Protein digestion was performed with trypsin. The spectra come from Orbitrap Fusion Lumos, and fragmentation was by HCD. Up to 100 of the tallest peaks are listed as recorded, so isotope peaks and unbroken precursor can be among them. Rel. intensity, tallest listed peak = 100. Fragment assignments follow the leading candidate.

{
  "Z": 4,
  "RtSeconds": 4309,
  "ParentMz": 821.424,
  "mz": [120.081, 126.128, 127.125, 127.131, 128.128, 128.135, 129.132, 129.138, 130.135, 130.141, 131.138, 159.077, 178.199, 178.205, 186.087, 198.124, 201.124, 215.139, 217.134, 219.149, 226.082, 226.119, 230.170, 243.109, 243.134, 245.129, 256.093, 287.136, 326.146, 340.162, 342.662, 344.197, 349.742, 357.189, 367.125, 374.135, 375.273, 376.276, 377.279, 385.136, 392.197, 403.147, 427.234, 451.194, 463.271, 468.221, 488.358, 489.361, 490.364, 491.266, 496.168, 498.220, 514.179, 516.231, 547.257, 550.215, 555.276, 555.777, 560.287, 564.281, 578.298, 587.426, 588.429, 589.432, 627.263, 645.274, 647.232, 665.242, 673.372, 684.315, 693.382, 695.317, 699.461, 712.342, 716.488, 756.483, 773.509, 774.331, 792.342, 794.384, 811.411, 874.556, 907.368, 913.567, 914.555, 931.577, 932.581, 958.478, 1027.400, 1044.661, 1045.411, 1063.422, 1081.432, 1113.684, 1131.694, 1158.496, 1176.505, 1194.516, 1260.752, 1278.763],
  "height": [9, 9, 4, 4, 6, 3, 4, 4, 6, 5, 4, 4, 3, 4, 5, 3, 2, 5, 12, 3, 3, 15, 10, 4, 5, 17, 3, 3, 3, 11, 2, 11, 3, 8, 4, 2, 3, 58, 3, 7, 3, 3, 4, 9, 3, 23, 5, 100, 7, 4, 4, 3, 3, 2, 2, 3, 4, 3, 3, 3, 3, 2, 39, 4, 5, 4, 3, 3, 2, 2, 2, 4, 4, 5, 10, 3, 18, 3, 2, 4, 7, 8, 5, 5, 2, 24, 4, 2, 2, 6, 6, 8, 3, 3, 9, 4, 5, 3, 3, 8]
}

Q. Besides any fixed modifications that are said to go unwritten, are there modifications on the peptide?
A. Yes. To report: a TMT 6/10/11-plex tag on K28.

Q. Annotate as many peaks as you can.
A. [(376.276, "y1 +K(tmt)"), (489.361, "y2 +I"), (588.429, "y3 +V"), (716.488, "y4 +Q"), (773.509, "y5 +G"), (874.556, "y6 +T"), (931.577, "y7 +G"), (1044.661, "y8 +L"), (1131.694, "y9 +S"), (1278.763, "y10 +F"), (243.134, "b2 +LE"), (516.231, "b5 +DGT"), (645.274, "b6 +E"), (792.342, "b7 +F"), (907.368, "b8 +D"), (1081.432, "b10 +SS"), (1194.516, "b11 +L"), (699.461, "y4-NH3"), (756.483, "y5-NH3"), (913.567, "y7-H2O"), (914.555, "y7-NH3"), (1113.684, "y9-H2O"), (1260.752, "y10-H2O"), (498.220, "b5-H2O"), (627.263, "b6-H2O"), (774.331, "b7-H2O"), (1063.422, "b10-H2O"), (1176.505, "b11-H2O"), (215.139, "a2"), (159.077, "internal GT"), (186.087, "internal GQ"), (198.124, "internal PQ-CO"), (201.124, "internal SL"), (217.134, "internal PF-CO"), (226.119, "internal PQ"), (243.109, "internal QN"), (245.129, "internal PF"), (287.136, "internal TGQ"), (340.162, "internal PQN"), (344.197, "internal PFV"), (403.147, "internal EDGT"), (468.221, "internal PQNQ"), (491.266, "internal PFVF"), (578.298, "internal PFVFS"), (712.342, "internal PQNQPF"), (120.081, "imm(F)"), (230.170, "intact tag"), (126.128, "reporter ion"), (127.125, "reporter ion"), (127.131, "reporter ion"), (128.128, "reporter ion"), (128.135, "reporter ion"), (129.132, "reporter ion"), (129.138, "reporter ion"), (130.135, "reporter ion"), (130.141, "reporter ion"), (131.138, "reporter ion"), (377.279, "y1 isotope"), (490.364, "y2 isotope"), (589.432, "y3 isotope"), (932.581, "y7 isotope")]

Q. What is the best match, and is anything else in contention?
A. {"LEDGTEFDSSLPQNQPFVFSLGTGQVIK(tmt)": "99%"}

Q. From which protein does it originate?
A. Peptidyl-prolyl cis-trans isomerase FKBP2 (Fkbp2, P45878), residues 58 to 85.

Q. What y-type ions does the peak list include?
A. y1, y2, y3, y4, y5, y6, y7, y8, y9 and y10.

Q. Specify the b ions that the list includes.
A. b2, b5, b6, b7, b8, b10 and b11.

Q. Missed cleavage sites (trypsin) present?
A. Zero missed sites.